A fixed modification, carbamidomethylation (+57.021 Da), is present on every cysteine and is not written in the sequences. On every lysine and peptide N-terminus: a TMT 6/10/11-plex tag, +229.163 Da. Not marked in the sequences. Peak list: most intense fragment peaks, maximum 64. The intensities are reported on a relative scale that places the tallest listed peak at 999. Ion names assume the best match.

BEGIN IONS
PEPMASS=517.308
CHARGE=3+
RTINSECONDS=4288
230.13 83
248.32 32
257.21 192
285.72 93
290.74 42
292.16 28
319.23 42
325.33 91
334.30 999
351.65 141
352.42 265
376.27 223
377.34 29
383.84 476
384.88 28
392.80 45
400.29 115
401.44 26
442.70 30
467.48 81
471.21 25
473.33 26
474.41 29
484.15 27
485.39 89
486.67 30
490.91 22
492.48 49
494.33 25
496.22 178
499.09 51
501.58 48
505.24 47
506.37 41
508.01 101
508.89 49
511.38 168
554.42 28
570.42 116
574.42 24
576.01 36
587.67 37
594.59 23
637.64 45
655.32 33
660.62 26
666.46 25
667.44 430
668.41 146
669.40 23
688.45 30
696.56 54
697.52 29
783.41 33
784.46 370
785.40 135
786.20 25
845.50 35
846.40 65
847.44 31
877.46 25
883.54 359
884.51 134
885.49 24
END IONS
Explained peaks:
- 257.21: y2^2+
- 285.72: y3^2+
- 334.30: y4^2+
- 376.27: y1
- 377.34: y1 iso1
- 383.84: y5^2+
- 400.29: b2
- 401.44: b2 iso1
- 511.38: parent-H2O^3+
- 554.42: b4
- 570.42: y3
- 576.01: y9^2+
- 667.44: y4
- 668.41: y4 iso1
- 784.46: b6
- 785.40: b6 iso1
- 883.54: b7
- 884.51: b7 iso1
Candidate: AVPGTEVPGHK
Conf.: very strong
Molecular formula: C64[13C]8H118N16[15N]2O19; Monoisotopic mass: 1548.9030 Da; Backbone bonds with an ion: 7 of 10; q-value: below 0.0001; Protein match: Nucleolar protein 8 (NOL8, Q76FK4); Location: 129-139; Protein's organism: Homo sapiens; Order not fixed by the main ion series: A1-V2, P3-G4, T5-E6

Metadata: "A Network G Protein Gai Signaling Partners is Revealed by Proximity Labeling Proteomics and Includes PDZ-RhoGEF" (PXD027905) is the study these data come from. Biological source: Homo sapiens. Digestion was done with trypsin. Acquired on Orbitrap Fusion with CID. Fragment m/z values are accurate only to about 0.5.